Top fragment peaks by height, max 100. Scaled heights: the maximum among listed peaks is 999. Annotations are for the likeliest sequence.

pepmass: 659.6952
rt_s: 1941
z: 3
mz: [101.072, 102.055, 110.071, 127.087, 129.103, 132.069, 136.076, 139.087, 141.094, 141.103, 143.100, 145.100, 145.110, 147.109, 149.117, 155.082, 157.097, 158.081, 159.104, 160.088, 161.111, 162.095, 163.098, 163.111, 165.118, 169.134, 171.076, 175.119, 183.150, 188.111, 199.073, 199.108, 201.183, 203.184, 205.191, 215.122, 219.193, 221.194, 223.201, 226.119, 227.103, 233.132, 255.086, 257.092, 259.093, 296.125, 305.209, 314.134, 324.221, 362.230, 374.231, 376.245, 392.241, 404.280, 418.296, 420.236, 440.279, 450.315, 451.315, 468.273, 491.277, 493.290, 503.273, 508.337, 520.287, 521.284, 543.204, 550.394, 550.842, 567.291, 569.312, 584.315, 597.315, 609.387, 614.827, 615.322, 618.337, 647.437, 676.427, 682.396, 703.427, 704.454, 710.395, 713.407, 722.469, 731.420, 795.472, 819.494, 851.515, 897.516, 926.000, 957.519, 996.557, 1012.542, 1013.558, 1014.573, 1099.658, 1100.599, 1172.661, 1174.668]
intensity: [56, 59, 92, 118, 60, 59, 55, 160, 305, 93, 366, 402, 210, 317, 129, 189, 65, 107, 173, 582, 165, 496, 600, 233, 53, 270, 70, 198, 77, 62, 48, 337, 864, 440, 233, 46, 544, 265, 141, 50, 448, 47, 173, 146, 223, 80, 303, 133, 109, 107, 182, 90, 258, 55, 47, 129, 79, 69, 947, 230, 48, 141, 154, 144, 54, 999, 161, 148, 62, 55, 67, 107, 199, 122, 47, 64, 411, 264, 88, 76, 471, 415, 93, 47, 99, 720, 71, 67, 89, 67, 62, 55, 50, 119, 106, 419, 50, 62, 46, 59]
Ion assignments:
mz,ion
451.315,y1
550.394,y2
647.437,y3
324.221,y3^2+
704.454,y4
819.494,y5
392.241,b1
521.284,b2
618.337,b3
731.420,b4
957.519,b6
614.827,y9-H2O^2+
615.322,y9-NH3^2+
503.273,b2-H2O
713.407,b4-H2O
493.290,a2
703.427,a4
296.125,int. PES-H2O
314.134,int. PES
543.204,int. PESND
102.055,E immonium
305.209,cleaved tag
Assignment: (+304.21)-SEPIPESNDGPVK(+304.21)
Confidence: secure, 99%
Next best: -
Modified residues: an iTRAQ 8-plex tag on the N-terminus and an iTRAQ 8-plex tag on K13
Intensity explained: 31%
Backbone bonds with an ion: 10 of 12
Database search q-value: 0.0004

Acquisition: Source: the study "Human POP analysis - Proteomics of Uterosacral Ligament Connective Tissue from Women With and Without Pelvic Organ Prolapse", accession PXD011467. The sample material stems from Homo sapiens. Conditions of this sample: material: uterosacral ligament connective tissue. Enzymatic digestion was performed using trypsin. Mass spectrometer: Q Exactive.